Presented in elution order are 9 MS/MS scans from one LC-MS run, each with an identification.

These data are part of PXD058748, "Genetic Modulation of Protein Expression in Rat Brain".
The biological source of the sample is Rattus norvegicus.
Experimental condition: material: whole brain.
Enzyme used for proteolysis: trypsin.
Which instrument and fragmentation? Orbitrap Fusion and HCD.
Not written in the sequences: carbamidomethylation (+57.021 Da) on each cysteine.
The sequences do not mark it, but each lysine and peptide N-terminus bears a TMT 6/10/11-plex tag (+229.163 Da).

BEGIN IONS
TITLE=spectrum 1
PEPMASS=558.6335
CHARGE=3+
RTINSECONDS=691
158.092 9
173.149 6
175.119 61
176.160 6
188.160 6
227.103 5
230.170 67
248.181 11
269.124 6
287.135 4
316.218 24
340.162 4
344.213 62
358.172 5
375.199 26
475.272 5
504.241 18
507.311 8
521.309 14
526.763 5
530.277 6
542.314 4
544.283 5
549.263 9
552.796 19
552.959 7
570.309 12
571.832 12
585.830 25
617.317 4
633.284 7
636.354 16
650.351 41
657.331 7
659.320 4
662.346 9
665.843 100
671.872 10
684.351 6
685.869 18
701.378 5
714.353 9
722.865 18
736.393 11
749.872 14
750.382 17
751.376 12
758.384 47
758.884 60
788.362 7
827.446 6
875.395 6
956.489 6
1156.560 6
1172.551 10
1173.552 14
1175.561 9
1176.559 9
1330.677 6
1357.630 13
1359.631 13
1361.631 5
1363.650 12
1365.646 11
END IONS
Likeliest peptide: NPENKEEAER (99%)
Molecular formula: C64[13C]8H118N18[15N]2O25 | Monoisotopic mass: 1672.8786 Da
Peak assignments: y1 175.12, y3 375.20, y4 504.24, y5 633.28, y7++ 552.80, y8++ 617.32, y9 1330.68, y9++ 665.84, b1 344.21, b3 570.31, b4 684.35, b5++ 521.31, b6++ 585.83, b7++ 650.35, b8++ 685.87, y1-NH3 158.09, y2-NH3 287.14, y3-NH3 358.17, y7-NH3++ 544.28, y9-NH3++ 657.33, a1 316.22, a3 542.31, precursor-NH3+++ 552.96, int. PE 227.10, int. PENKE 827.45, int. PENKEE 956.49, tag ion 230.17

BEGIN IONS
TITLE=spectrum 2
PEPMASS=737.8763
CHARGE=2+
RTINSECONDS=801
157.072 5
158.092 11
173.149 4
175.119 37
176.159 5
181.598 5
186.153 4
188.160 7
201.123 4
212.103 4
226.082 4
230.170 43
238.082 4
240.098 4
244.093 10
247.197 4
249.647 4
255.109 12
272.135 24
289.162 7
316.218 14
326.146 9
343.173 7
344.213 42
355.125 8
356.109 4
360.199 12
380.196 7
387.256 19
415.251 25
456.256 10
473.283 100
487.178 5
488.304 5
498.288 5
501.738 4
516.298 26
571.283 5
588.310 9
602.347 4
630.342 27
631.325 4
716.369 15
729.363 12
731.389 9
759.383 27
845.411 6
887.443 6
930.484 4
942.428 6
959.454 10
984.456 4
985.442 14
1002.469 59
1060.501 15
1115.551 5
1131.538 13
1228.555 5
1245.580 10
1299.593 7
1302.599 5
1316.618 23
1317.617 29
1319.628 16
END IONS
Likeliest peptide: NATNEQDLANR (99%)
Molecular formula: C56[13C]4H100N19[15N]O23 | Monoisotopic mass: 1473.7375 Da
Peak assignments: y1 175.12, y2 289.16, y3 360.20, y4 473.28, y5 588.31, y6 716.37, y7 845.41, y8 959.45, y9 1060.50, y10 1131.54, b1 344.21, b2 415.25, b3 516.30, b4 630.34, b5 759.38, b6 887.44, b7 1002.47, b8 1115.55, y1-NH3 158.09, y2-NH3 272.14, y3-NH3 343.17, y4-NH3 456.26, y5-NH3 571.28, y8-NH3 942.43, b3-H2O 498.29, b7-H2O 984.46, b7-NH3 985.44, a1 316.22, a2 387.26, a3 488.30, a4 602.35, a5 731.39, precursor-NH3++ 729.36, int. NE-H2O 226.08, int. NE 244.09, int. NEQD 487.18, tag ion 230.17

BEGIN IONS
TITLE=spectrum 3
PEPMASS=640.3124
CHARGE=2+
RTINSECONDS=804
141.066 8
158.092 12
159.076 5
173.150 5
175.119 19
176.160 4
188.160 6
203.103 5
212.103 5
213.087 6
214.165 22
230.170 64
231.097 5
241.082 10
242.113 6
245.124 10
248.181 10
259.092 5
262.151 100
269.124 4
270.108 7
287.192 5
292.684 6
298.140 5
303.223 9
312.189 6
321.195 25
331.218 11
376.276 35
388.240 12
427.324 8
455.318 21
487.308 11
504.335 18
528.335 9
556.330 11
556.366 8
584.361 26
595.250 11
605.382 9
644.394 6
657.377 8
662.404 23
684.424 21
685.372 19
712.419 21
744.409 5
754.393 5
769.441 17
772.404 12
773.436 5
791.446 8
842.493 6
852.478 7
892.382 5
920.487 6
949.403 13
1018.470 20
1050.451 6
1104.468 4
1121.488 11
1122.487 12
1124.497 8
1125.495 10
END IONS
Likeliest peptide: TGPAESMDSR (99%)
Molecular formula: C48[13C]4H87N14[15N]O20S | Monoisotopic mass: 1278.6077 Da
Peak assignments: y1 175.12, y2 262.15, y5 595.25, y8 892.38, y9 949.40, b1 331.22, b2 388.24, b4 556.33, b5 685.37, b6 772.40, b8 1018.47, y1-NH3 158.09, y2-NH3 245.12, b6-H2O 754.39, a1 303.22, a4 528.34, a5 657.38, a6 744.41, int. PAE 298.14, tag ion 230.17

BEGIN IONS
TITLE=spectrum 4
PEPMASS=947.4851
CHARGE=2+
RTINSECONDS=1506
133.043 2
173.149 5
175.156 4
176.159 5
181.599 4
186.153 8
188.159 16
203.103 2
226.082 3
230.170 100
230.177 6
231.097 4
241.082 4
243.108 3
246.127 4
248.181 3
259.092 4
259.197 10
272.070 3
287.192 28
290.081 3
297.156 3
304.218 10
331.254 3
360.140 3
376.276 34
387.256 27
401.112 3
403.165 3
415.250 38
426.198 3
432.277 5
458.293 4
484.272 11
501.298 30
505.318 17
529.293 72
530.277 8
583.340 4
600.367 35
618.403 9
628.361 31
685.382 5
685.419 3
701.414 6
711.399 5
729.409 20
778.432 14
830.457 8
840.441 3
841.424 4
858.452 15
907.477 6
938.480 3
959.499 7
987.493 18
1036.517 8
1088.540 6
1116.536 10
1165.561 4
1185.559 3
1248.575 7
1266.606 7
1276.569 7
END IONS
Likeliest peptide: GQNVTEEECLEK (99%)
Molecular formula: C73[13C]8H134N18[15N]2O29S | Monoisotopic mass: 1892.9555 Da | From protein: Glycolipid transfer protein (GLTP, B0BNM9) | Location: 168-179
Peak assignments: y1 376.28, y2 505.32, y3 618.40, y4 778.43, y5 907.48, y6 1036.52, y7 1165.56, y8 1266.61, b1 287.19, b2 415.25, b3 529.29, b4 628.36, b5 729.41, b6 858.45, b7 987.49, b8 1116.54, b9 1276.57, b5-H2O 711.40, b6-H2O 840.44, b6-NH3 841.42, a1 259.20, a2 387.26, a3 501.30, a4 600.37, a5 701.41, a6 830.46, a7 959.50, a8 1088.54, a9 1248.58, precursor-H2O++ 938.48, int. TE-CO 203.10, int. TE 231.10, int. EE-H2O 241.08, int. QN 243.11, int. EE 259.09, int. EC-H2O 272.07, int. EC 290.08, int. TEE 360.14, int. ECL 403.17, imm. C(cam) 133.04, tag ion 230.17

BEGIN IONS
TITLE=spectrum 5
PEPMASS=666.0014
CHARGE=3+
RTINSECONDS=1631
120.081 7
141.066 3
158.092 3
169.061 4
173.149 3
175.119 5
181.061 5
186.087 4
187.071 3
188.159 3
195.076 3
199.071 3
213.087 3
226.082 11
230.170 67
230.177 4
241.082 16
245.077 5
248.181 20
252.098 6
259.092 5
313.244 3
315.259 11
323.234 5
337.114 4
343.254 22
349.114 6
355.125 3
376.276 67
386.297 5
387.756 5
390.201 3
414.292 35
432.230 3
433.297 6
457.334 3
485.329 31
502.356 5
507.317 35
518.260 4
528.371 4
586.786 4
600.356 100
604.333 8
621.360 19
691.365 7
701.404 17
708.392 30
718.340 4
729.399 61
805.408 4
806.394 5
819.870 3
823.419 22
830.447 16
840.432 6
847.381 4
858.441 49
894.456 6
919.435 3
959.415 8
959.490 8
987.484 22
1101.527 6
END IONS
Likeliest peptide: LAADEEENADSNMK picked at isotope +1 (90%)
Molecular formula: C76[13C]8H137N19[15N]2O32S | Monoisotopic mass: 1993.9668 Da
Peak assignments: y1 376.28, y2 507.32, y3 621.36, y4 708.39, y5 823.42, y6 894.46, b1 343.25, b2 414.29, b3 485.33, b4 600.36, b5 729.40, b6 858.44, b7 987.48, b8 1101.53, y3-NH3 604.33, y4-NH3 691.37, y5-H2O 805.41, y5-NH3 806.39, b6-H2O 840.43, a1 315.26, a2 386.30, a3 457.33, a5 701.40, a6 830.45, a7 959.49, int. NA-CO 158.09, int. NA 186.09, int. AD 187.07, int. EE-H2O 241.08, int. DE 245.08, int. EE 259.09, tag ion 230.17

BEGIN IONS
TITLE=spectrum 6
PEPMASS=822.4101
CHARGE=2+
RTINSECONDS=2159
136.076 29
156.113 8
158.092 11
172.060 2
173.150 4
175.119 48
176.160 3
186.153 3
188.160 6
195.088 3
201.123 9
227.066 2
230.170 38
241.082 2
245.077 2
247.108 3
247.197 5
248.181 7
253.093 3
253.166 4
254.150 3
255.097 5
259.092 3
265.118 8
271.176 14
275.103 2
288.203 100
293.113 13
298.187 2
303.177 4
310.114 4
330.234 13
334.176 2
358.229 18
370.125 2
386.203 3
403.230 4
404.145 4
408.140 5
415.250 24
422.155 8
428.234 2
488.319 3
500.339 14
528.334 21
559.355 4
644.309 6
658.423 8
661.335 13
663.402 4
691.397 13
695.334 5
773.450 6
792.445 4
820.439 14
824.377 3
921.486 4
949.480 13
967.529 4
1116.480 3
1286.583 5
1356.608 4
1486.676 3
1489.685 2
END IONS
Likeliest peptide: QGIYEEYEDIR (99%)
Molecular formula: C70[13C]4H111N16[15N]O25 | Monoisotopic mass: 1642.8042 Da | From protein: Tyrosine-protein phosphatase non-receptor type 9 (Ptpn9, Q641Z2) | Location: 301-311
Peak assignments: y1 175.12, y2 288.20, y3 403.23, y5 695.33, y6 824.38, y8 1116.48, y10 1286.58, b1 358.23, b2 415.25, b3 528.33, b4 691.40, b5 820.44, b6 949.48, b9 1356.61, y1-NH3 158.09, y2-NH3 271.18, y3-NH3 386.20, a1 330.23, a3 500.34, a4 663.40, a5 792.45, a6 921.49, int. ED-H2O 227.07, int. EE-H2O 241.08, int. ED 245.08, int. EE 259.09, int. YE-CO 265.12, int. YE-H2O 275.10, int. YE 293.11, int. GIY 334.18, int. YEE-H2O 404.15, int. YED 408.14, int. YEE 422.16, imm. Y 136.08, tag ion 230.17

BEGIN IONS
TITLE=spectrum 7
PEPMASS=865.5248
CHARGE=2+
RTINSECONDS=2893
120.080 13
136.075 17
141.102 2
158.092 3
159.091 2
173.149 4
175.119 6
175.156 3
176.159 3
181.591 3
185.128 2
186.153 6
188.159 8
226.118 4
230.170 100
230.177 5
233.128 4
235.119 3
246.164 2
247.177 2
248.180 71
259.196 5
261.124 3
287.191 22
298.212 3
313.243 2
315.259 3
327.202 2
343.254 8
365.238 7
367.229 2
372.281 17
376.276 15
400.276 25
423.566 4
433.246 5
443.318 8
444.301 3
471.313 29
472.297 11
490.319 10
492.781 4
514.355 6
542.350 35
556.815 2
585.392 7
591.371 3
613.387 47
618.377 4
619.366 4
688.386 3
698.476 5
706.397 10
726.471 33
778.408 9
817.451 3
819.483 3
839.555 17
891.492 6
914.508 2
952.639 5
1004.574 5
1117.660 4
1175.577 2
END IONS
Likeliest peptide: GLAAALLLCQNK (99%)
Molecular formula: C71[13C]8H138N18[15N]2O20S | Monoisotopic mass: 1729.0326 Da | From protein: U4/U6.U5 tri-snRNP-associated protein 1 (Sart1, Q5XIW8) | Location: 643-654
Peak assignments: y1 376.28, y2 490.32, y3 618.38, y4 778.41, y5 891.49, y6 1004.57, y7 1117.66, b1 287.19, b2 400.28, b3 471.31, b4 542.35, b5 613.39, b6 726.47, b7 839.56, b8 952.64, a1 259.20, a2 372.28, a3 443.32, a4 514.36, a5 585.39, a6 698.48, int. LA 185.13, int. ALL 298.21, int. LAAA 327.20, tag ion 230.17

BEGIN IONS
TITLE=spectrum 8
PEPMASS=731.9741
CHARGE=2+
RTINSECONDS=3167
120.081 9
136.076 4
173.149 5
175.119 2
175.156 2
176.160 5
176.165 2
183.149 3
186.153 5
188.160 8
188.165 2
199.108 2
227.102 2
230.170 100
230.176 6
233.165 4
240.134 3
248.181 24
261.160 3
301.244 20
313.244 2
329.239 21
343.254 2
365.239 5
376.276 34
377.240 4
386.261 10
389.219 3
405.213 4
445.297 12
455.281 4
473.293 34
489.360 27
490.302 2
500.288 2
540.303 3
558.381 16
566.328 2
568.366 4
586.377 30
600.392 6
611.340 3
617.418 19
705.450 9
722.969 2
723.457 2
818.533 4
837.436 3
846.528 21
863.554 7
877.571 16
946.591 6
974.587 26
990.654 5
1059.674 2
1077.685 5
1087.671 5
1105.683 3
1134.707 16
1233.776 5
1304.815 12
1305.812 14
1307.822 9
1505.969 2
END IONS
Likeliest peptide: VGSIFLQLK (99%)
Molecular formula: C64[13C]8H121N13[15N]2O16 | Monoisotopic mass: 1461.9325 Da | From protein: COMM domain containing 7 (Commd7, A0ABK0LV51) | Location: 220-228
Peak assignments: y1 376.28, y2 489.36, y3 617.42, y5 877.57, y6 990.65, y7 1077.69, y8 1134.71, b1 329.24, b2 386.26, b3 473.29, b4 586.38, b6 846.53, b7 974.59, b8 1087.67, y3-NH3 600.39, y7-H2O 1059.67, b3-H2O 455.28, b4-H2O 568.37, a1 301.24, a3 445.30, a4 558.38, a6 818.53, a7 946.59, precursor-H2O++ 722.97, precursor-NH3++ 723.46, int. IF-CO 233.17, int. IF 261.16, int. FLQ 389.22, int. GSIF 405.21, imm. F 120.08, tag ion 230.17

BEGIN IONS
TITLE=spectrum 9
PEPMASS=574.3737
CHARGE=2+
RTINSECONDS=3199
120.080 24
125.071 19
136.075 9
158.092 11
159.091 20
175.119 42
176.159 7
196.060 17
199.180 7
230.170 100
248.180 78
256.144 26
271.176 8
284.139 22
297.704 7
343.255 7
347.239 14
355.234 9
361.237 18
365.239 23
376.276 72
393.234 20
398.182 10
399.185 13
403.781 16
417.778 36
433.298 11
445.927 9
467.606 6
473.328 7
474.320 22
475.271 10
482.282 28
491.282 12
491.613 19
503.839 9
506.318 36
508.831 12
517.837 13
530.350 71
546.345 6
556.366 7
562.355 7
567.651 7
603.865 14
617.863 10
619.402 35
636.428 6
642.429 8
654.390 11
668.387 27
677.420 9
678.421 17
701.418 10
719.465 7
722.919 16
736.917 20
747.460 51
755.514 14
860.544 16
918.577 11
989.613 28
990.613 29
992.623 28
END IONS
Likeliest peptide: YLLQLLR (99%)
Molecular formula: C52[13C]4H95N12[15N]O12 | Monoisotopic mass: 1146.7328 Da
Peak assignments: y1 175.12, y5 642.43, y6 755.51, b1 393.23, b2 506.32, b3 619.40, b4 747.46, b5 860.54, y1-NH3 158.09, y2-NH3 271.18, a1 365.24, a4 719.47, int. LLQ 355.23, imm. Y 136.08, tag ion 230.17